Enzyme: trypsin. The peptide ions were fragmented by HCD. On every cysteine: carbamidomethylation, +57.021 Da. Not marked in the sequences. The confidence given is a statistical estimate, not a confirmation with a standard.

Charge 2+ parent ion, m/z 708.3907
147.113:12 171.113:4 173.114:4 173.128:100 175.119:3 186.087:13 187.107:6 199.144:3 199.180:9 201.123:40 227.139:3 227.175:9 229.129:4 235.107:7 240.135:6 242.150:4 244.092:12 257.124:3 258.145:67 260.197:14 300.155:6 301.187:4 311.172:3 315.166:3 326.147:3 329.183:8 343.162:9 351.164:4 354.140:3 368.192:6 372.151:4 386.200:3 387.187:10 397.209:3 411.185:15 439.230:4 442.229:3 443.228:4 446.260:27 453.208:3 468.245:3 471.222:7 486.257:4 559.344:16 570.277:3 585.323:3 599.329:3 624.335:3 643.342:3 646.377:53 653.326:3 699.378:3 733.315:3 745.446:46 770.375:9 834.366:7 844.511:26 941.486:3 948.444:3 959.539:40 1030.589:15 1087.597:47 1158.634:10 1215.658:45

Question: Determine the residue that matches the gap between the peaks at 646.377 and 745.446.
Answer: The observed gap, 99.069, agrees with the residue mass of valine (V), 99.068.

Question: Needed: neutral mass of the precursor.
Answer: With 1.00728 as the proton mass, (m/z − 1.00728) × 2 = 1414.767 Da.

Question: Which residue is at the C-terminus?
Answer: It is lysine (K).

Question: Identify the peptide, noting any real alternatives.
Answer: SLGAGADVVSLGEIK
Confidence: very high, 99%

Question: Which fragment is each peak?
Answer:
m/z 147.113: y1
m/z 260.197: y2
m/z 446.260: y4
m/z 559.344: y5
m/z 646.377: y6
m/z 745.446: y7
m/z 844.511: y8
m/z 959.539: y9
m/z 1087.597: y11
m/z 1158.634: y12
m/z 1215.658: y13
m/z 201.123: b2
m/z 258.145: b3
m/z 329.183: b4
m/z 386.200: b5
m/z 599.329: y13-18(2+)
m/z 240.135: b3-18
m/z 311.172: b4-18
m/z 368.192: b5-18
m/z 439.230: b6-18
m/z 653.326: b8-18
m/z 173.128: a2
m/z 301.187: a4
m/z 699.378: p-18(2+)
m/z 171.113: internal-LG
m/z 186.087: internal-GAG
m/z 187.107: internal-VS
m/z 199.144: internal-VV
m/z 242.150: internal-LGA
m/z 244.092: internal-GAD
m/z 257.124: internal-GAGA
m/z 300.155: internal-LGE
m/z 343.162: internal-GADV
m/z 387.187: internal-SLGE

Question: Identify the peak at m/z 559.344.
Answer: The ion at m/z 559.344 is y5, corresponding to the last 5 residues (LGEIK), charge 1+.

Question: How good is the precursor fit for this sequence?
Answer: The calculated m/z is 708.3907, so the error is +0.1 ppm.

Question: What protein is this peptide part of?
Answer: Diaminopimelate decarboxylase (lysA, A0A150WKF0, Bdellovibrio bacteriovorus), residues 70 to 84.